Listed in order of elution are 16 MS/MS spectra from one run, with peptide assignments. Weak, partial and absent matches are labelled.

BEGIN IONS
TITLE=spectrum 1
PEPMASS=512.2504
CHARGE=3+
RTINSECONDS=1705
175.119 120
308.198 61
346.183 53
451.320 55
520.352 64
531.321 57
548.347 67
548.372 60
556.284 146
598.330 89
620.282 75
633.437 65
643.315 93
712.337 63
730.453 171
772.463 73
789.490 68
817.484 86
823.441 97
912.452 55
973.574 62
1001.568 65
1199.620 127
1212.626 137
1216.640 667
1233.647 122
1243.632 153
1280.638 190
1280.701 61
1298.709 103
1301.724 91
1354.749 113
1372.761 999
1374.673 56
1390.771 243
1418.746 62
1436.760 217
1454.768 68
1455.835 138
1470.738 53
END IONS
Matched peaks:
y1 175.119
y5 620.282
b2 548.347
y5-CH4SO 556.284
b2-NH3 531.321
b4-H2O 730.453
b5-H3PO4 817.484
b7-H3PO4 1001.568
a2 520.352
a3 633.437
Proposed peptide: [TMTpro]-RSISS[Phospho]PSM[Oxidation]NR
Confidence: 0.65
Close rivals: [TMTpro]-RSIS[Phospho]SPSM[Oxidation]NR (0.20)
The doubt is over which residue is modified.
From protein: Kinesin family member 13B (Kif13b, A0A286YCV9); Position in protein: 1377-1386

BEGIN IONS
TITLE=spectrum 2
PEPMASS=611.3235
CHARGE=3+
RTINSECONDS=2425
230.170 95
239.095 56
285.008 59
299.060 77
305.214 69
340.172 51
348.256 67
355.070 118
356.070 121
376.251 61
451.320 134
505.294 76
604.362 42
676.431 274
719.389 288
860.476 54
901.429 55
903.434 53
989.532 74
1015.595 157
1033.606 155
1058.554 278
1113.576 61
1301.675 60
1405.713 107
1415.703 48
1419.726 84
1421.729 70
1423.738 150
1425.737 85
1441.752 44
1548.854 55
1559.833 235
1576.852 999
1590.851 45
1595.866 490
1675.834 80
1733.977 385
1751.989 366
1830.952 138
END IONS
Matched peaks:
y1 451.320
y3 676.431
y6 1113.576
b1 376.251
b2 505.294
b3 604.362
b4 719.389
b6 989.532
y6-H3PO4 1015.595
b7-H3PO4 1058.554
a1 348.256
whole tag 305.214
Proposed peptide: [TMTpro]-AEVDNRS[Phospho]PQK[TMTpro]
Confidence: 0.99
Monoisotopic mass: 1830.9486 Da; Precursor error: +0.0 ppm; Bonds covered: 7 of 9; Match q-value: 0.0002; From protein: ORC ubiquitin ligase 1 (Obi1, Q8K2Y0); Position in protein: 204-213

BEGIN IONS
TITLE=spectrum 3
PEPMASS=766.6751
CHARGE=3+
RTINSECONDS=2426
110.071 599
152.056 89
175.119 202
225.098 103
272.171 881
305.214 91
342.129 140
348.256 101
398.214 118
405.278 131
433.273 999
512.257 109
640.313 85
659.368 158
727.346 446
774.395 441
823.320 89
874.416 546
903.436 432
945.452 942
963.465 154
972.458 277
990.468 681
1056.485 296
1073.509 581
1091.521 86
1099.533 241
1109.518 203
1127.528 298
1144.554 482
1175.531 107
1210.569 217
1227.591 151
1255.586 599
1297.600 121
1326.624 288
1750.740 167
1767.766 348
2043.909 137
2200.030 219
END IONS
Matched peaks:
y1 175.119
y2 272.171
b1 433.273
b3 659.368
b4 774.395
b5 903.436
b6 990.468
b7 1127.528
b8 1255.586
b9 1326.624
y4-H3PO4 398.214
y5-H3PO4 512.257
y6-H3PO4 640.313
y7-H3PO4 727.346
y8-H3PO4 874.416
y9-H3PO4 945.452
y10-H3PO4 1073.509
y11-H3PO4 1210.569
y12-H3PO4 1297.600
y16-H3PO4 1767.766
b6-H2O 972.458
b7-H2O 1109.518
a1 405.278
a7 1099.533
a8 1227.591
int SH 225.098
int PED 342.129
imm. H 110.071
whole tag 305.214
Proposed peptide: [TMTpro]-QPEDESHQAFSQNGS[Phospho]PR
Confidence: 0.99
Monoisotopic mass: 2297.0035 Da; Precursor error: +0.0 ppm; Bonds covered: 10 of 16; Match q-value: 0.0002; From protein: Membrane-associated guanylate kinase, WW and PDZ domain-containing protein 3 (Magi3, Q9EQJ9); Position in protein: 819-835

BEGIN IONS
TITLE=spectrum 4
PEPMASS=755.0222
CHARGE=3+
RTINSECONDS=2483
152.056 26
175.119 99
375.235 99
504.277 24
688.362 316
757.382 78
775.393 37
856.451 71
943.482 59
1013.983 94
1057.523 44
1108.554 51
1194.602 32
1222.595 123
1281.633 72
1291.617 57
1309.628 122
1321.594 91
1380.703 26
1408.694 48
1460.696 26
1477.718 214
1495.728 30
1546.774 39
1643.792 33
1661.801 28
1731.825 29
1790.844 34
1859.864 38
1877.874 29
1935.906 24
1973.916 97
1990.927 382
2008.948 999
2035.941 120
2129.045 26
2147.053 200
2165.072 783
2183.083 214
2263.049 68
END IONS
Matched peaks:
y1 175.119
y3 375.235
y4 504.277
y6 688.362
b7 1108.554
b8 1222.595
b9 1309.628
b10 1408.694
y7-H3PO4 757.382
y8-H3PO4 856.451
y9-H3PO4 943.482
y10-H3PO4 1057.523
y16-H3PO4 1731.825
b9-H2O 1291.617
b11-H3PO4 1477.718
b13-H3PO4 1661.801
b14-H3PO4 1790.844
b15-H3PO4 1877.874
a8 1194.602
a9 1281.633
a10 1380.703
parent 2263.049
Proposed peptide: [TMTpro]-ERESSTNNSVS[Phospho]PSESLR
Confidence: 0.95
Monoisotopic mass: 2262.0450 Da; Precursor error: -0.1 ppm; Bonds covered: 8 of 16; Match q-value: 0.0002; From protein: Transducin-like enhancer protein 3 (Tle3, Q08122); Position in protein: 193-209

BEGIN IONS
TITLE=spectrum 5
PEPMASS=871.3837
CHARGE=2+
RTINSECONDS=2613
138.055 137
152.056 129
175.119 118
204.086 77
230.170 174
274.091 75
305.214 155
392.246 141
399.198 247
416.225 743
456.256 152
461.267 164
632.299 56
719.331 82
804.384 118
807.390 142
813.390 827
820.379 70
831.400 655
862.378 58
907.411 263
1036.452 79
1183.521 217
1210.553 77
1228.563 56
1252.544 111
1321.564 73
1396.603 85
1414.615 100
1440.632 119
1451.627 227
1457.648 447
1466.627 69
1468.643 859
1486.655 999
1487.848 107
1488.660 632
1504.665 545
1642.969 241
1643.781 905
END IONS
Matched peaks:
y1 175.119
y4 416.225
y6 632.299
y7 719.331
y8 820.379
y9 907.411
y10 1036.452
y11 1183.521
b1 392.246
y4-NH3 399.198
y12-H3PO4 1252.544
b2-H3PO4 461.267
b9-H3PO4 1228.563
parent-H2O^2 862.378
whole tag 305.214
Proposed peptide: [TMTpro]-SS[Phospho]FESTSSEPSGR
Confidence: 0.99
Monoisotopic mass: 1740.7528 Da; Precursor error: +0.0 ppm; Bonds covered: 9 of 12; From protein: Methylated-DNA--protein-cysteine methyltransferase (Mgmt, P26187); Position in protein: 198-210

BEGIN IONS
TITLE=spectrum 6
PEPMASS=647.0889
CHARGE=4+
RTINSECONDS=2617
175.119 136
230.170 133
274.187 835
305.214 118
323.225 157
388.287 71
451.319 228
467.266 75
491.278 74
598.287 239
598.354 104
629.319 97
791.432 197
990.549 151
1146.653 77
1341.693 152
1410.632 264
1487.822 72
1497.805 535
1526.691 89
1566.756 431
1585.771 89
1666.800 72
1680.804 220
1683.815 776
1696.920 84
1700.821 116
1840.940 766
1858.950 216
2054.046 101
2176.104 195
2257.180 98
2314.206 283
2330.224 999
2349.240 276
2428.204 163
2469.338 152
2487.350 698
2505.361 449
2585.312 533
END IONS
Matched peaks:
y1 451.319
y6 990.549
b4 791.432
y12-NH3 1680.804
y13-H3PO4 1696.920
b11-H3PO4 1497.805
whole tag 305.214
Proposed peptide: [TMTpro]-RNSEPAEGLRT[Phospho]PEGQQK[TMTpro]
Confidence: 0.60

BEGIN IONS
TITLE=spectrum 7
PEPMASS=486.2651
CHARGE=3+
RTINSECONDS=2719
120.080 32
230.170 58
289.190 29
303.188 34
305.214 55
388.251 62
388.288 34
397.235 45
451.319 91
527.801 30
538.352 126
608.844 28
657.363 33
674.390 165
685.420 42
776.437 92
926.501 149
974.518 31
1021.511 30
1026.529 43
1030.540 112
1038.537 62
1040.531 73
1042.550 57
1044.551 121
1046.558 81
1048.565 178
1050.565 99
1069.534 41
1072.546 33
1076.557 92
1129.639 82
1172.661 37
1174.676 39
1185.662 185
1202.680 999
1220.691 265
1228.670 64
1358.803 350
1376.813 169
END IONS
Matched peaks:
y1 451.319
y2 538.352
y3 685.420
b3^2 303.188
b4-H3PO4 674.390
imm. F 120.080
whole tag 305.214
Proposed peptide: [TMTpro]-RSGS[Phospho]FSK[TMTpro]
Confidence: 0.85
Close rivals: [TMTpro]-RS[Phospho]GSFSK[TMTpro] (0.05)
The doubt is over which residue is modified.
Monoisotopic mass: 1455.7732 Da; Precursor error: +0.2 ppm; Bonds covered: 4 of 6; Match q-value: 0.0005; From protein: Kinesin light chain (Klc1, A0A5F8MPZ2); Position in protein: 558-564

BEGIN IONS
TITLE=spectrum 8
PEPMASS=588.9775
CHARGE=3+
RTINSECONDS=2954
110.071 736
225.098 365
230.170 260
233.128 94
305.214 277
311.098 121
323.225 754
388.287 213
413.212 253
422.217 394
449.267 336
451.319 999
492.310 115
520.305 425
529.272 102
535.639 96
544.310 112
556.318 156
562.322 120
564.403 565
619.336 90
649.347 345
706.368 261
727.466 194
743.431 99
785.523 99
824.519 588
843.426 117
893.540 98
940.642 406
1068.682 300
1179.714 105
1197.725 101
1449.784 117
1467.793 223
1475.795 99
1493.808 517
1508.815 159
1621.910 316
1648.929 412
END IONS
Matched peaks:
y1 451.319
y2 564.403
y3 727.466
y4 824.519
y5-H3PO4 893.540
b6-H3PO4 843.426
b6-H3PO4^2 422.217
parent-H3PO4^3 556.318
imm. H 110.071
whole tag 305.214
Proposed peptide: [TMTpro]-HSGSTS[Phospho]PYLK[TMTpro]
Confidence: 0.70
Close rivals: [TMTpro]-HS[Phospho]GSTSPYLK[TMTpro] (0.10); [TMTpro]-HSGS[Phospho]TSPYLK[TMTpro] (0.10); [TMTpro]-HSGST[Phospho]SPYLK[TMTpro] (0.05)
The doubt is over which residue is modified.
From protein: Serine/arginine repetitive matrix protein 2 (Srrm2, Q8BTI8); Position in protein: 959-968

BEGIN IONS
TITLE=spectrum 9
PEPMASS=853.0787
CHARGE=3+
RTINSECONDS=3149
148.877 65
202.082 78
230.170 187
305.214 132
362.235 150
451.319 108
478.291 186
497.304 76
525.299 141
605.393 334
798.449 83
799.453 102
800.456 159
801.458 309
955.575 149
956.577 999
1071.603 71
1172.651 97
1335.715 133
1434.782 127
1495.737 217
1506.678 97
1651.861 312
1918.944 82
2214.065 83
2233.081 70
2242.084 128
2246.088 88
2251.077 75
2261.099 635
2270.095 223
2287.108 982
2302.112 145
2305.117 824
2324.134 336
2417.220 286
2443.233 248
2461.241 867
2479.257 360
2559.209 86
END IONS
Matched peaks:
y1 451.319
y3 605.393
y6 955.575
y6^2 478.291
b1 362.235
b2 525.299
a2 497.304
whole tag 305.214
Proposed peptide: [TMTpro]-GYTS[Phospho]DSEVYTDHGRPGK[TMTpro]
Confidence: 0.45
Close rivals: [TMTpro]-GYT[Phospho]SDSEVYTDHGRPGK[TMTpro] (0.15); [TMTpro]-GYTSDS[Phospho]EVYTDHGRPGK[TMTpro] (0.15); [TMTpro]-GYTSDSEVY[Phospho]TDHGRPGK[TMTpro] (0.10)
The doubt is over which residue is modified.
From protein: Golgi-specific brefeldin A-resistance guanine nucleotide exchange factor 1 (Gbf1, Q6DFZ1); Position in protein: 1315-1331

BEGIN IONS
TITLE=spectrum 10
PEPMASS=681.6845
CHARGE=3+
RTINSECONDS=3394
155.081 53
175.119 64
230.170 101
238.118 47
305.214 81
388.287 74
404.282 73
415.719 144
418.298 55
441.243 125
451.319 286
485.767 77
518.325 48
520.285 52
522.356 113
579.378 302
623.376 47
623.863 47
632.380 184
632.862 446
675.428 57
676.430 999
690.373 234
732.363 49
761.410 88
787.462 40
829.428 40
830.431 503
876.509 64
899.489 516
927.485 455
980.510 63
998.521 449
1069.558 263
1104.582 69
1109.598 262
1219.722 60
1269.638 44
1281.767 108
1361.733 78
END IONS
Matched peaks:
y1 451.319
y2 522.356
y3 579.378
y4 676.430
y6 876.509
b1 404.282
b2 518.325
b4 690.373
b5 761.410
y5-H2O 787.462
b6-H3PO4 830.431
b7-H3PO4 927.485
b8-H3PO4 998.521
b9-H3PO4 1069.558
b11-H3PO4 1269.638
int PG 155.081
whole tag 305.214
Proposed peptide: [TMTpro]-VNGDAS[Phospho]PAAAEPGAK[TMTpro]
Confidence: 0.99
Monoisotopic mass: 2042.0331 Da; Precursor error: -0.7 ppm; Bonds covered: 9 of 14; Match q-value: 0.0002; From protein: Myristoylated alanine-rich C-kinase substrate (Marcks, P26645); Position in protein: 41-55

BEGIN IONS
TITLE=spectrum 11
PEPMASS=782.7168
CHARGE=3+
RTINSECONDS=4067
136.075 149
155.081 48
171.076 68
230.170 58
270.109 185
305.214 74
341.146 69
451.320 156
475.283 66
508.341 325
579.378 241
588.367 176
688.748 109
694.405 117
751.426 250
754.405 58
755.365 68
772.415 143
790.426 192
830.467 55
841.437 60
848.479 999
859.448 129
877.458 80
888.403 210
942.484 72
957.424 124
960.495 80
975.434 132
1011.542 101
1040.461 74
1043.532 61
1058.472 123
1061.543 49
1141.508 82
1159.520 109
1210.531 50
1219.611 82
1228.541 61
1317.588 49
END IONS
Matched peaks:
y1 451.320
y2 508.341
y3 579.378
y4 694.405
y5 751.426
y6 848.479
y7 1011.542
b5 888.403
b6 975.434
y6-H2O 830.467
b2-H3PO4 475.283
b3-H3PO4 588.367
b4-H2O 755.365
b5-H3PO4 790.426
b6-H3PO4 877.458
b6-H2O 957.424
b7-H2O 1058.472
b8-H2O 1159.520
b10-H2O 1317.588
int PG 155.081
int PGD 270.109
int PGDA 341.146
imm. Y 136.075
whole tag 305.214
Proposed peptide: [TMTpro]-TS[Phospho]LSDSTTSAYPGDAGK[TMTpro]
Confidence: 0.85
Close rivals: [TMTpro]-T[Phospho]SLSDSTTSAYPGDAGK[TMTpro] (0.10)
The doubt is over which residue is modified.
Monoisotopic mass: 2345.1285 Da; Precursor error: +0.0 ppm; Bonds covered: 9 of 16; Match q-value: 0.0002; From protein: Rab3 GTPase-activating protein catalytic subunit (Rab3gap1, Q80UJ7); Position in protein: 535-551

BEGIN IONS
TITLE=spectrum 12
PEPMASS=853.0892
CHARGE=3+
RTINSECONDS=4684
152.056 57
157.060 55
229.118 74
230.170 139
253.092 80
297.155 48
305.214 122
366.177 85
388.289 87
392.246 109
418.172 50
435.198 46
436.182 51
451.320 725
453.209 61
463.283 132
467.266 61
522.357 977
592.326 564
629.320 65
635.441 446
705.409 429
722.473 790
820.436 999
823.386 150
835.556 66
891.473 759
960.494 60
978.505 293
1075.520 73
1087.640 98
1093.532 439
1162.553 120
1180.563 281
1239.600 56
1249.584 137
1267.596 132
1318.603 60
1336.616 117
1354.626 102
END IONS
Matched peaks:
y1 451.320
y2 522.357
y3 635.441
y4 722.473
y5 835.556
b1 392.246
b2 463.283
b3 592.326
b4 705.409
b5 820.436
b6 891.473
b7 978.505
b8 1093.532
b9 1180.563
b10 1267.596
b11 1354.626
b7-H2O 960.494
b8-H2O 1075.520
b9-H2O 1162.553
b10-H2O 1249.584
b11-H2O 1336.616
a10 1239.600
int LD 229.118
whole tag 305.214
Proposed peptide: [TMTpro]-SAELDASDSSSSS[Phospho]NLSLAK[TMTpro]
Confidence: 0.55
Close rivals: [TMTpro]-SAELDASDSSSS[Phospho]SNLSLAK[TMTpro] (0.35); [TMTpro]-SAELDASDSSS[Phospho]SSNLSLAK[TMTpro] (0.05)
The doubt is over which residue is modified.
From protein: MAP/microtubule affinity-regulating kinase 3 (Mark3, Q03141); Position in protein: 368-386

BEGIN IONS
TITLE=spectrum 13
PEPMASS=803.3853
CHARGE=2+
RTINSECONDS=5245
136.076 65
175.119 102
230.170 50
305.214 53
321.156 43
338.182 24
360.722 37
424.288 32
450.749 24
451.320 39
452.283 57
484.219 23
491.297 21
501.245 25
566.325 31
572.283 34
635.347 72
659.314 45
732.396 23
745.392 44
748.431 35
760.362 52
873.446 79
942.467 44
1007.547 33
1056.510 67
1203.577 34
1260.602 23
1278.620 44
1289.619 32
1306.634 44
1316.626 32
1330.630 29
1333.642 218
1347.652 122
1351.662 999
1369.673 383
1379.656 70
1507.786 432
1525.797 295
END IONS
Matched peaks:
y1 175.119
y2 338.182
y3 501.245
y4 572.283
y5 659.314
y6 760.362
y7 873.446
b1 452.283
b2 566.325
y2-NH3 321.156
y3-NH3 484.219
y8-H3PO4 942.467
y9-H3PO4 1056.510
b3-H3PO4 635.347
b4-H3PO4 748.431
b7-H3PO4 1007.547
a1 424.288
imm. Y 136.076
whole tag 305.214
Proposed peptide: [TMTpro]-FNS[Phospho]ITSAYYR
Confidence: 0.99
Monoisotopic mass: 1604.7561 Da; Precursor error: -0.0 ppm; Bonds covered: 9 of 9; From protein: Ras-related protein Rab-12 (Rab12, P35283); Position in protein: 103-112

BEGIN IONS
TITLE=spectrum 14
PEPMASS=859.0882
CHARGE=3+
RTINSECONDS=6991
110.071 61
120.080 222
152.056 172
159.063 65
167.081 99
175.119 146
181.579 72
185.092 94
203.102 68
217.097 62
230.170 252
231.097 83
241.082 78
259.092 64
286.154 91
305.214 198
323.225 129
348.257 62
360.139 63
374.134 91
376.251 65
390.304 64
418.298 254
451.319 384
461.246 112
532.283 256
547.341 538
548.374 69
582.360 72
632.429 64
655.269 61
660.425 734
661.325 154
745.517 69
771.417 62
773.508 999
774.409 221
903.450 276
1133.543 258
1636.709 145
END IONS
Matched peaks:
y1 175.119
y4 461.246
y5 532.283
y6 661.325
y7 774.409
y8 903.450
y10 1133.543
b1 418.298
b2 547.341
b3 660.425
b4 773.508
a1 390.304
a3 632.429
a4 745.517
int ET-CO 203.102
int ET 231.097
int EE-H2O 241.082
int EE 259.092
int EET 360.139
imm. F 120.080
whole tag 305.214
Proposed peptide: [TMTpro]-LEILPS[Phospho]FEETEELEATANR
Confidence: 0.98
Monoisotopic mass: 2574.2427 Da; Precursor error: +0.0 ppm; Bonds covered: 11 of 18; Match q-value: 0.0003; From protein: Neuron navigator 2 (Nav2, V9GXT3); Position in protein: 371-389

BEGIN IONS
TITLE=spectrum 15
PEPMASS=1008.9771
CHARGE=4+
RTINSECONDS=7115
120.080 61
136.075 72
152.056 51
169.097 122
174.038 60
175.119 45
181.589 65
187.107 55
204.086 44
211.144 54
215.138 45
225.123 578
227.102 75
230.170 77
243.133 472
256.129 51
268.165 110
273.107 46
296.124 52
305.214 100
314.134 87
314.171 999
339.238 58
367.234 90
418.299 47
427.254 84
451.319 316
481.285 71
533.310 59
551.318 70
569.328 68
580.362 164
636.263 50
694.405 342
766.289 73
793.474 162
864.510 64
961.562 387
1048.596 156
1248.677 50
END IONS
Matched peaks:
y1 451.319
y2 580.362
y5 864.510
y6 961.562
y6^2 481.285
y7 1048.596
y9 1248.677
b2 243.133
b3 314.171
b4 427.254
b8 793.474
y8-H2O^2 551.318
b2-H2O 225.123
a2 215.138
int PA 169.097
int SV 187.107
int IP 211.144
int PE 227.102
int ASP 256.129
int PLG 268.165
int PDT-H2O 296.124
int PDT 314.134
int PLGV 367.234
imm. Y 136.075
whole tag 305.214
Proposed peptide: [Acetyl]-SIAIPLGVTT[Phospho]PDTSYSDMAAGSDPESVEASPAVNEK[TMTpro]
Confidence: 0.35
Close rivals: [Acetyl]-SIAIPLGVT[Phospho]TPDTSYSDMAAGSDPESVEASPAVNEK[TMTpro] (0.15); [Acetyl]-SIAIPLGVTTPDTS[Phospho]YSDMAAGSDPESVEASPAVNEK[TMTpro] (0.10); [Acetyl]-SIAIPLGVTTPDTSYS[Phospho]DMAAGSDPESVEASPAVNEK[TMTpro] (0.10)
The doubt is over which residue is modified.

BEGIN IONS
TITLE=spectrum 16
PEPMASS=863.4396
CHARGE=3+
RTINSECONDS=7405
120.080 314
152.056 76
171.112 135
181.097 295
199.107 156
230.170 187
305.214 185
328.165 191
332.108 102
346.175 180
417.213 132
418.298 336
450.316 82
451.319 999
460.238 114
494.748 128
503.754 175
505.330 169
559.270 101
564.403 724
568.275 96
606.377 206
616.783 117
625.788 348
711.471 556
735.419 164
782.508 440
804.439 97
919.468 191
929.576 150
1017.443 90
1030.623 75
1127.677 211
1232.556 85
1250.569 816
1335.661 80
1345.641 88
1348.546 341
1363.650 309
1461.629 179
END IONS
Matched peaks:
y1 451.319
y2 564.403
y3 711.471
y4 782.508
y5 929.576
y6 1030.623
y7 1127.677
b1 418.298
b2 505.330
b3 606.377
b4 735.419
b6 1017.443
b9 1348.546
b10 1461.629
b5-H3PO4 804.439
b6-H3PO4 919.468
b9-H3PO4 1250.569
b10-H3PO4 1363.650
int PT-CO 171.112
int PT-H2O 181.097
int PT 199.107
int PTF-H2O 328.165
int DSE 332.108
int PTF 346.175
int PTFA 417.213
imm. F 120.080
whole tag 305.214
Proposed peptide: [TMTpro]-LSTES[Phospho]DSEDLPTFAFLK[TMTpro]
Confidence: 0.99
Monoisotopic mass: 2587.2956 Da; Precursor error: +0.5 ppm; Bonds covered: 13 of 16; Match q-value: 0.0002; From protein: Structure-specific endonuclease subunit EME1 (Eme1, Q8BJW7); Position in protein: 11-27

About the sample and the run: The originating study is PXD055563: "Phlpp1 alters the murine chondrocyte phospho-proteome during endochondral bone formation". The sample was prepared from Mus musculus. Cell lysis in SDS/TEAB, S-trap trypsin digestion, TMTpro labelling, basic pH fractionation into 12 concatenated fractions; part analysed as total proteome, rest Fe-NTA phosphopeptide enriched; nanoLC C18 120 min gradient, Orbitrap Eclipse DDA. Experimental condition: material: chondrocytes; extract: phosphopeptide enriched (Fe-NTA); fraction: 03. Digest: trypsin.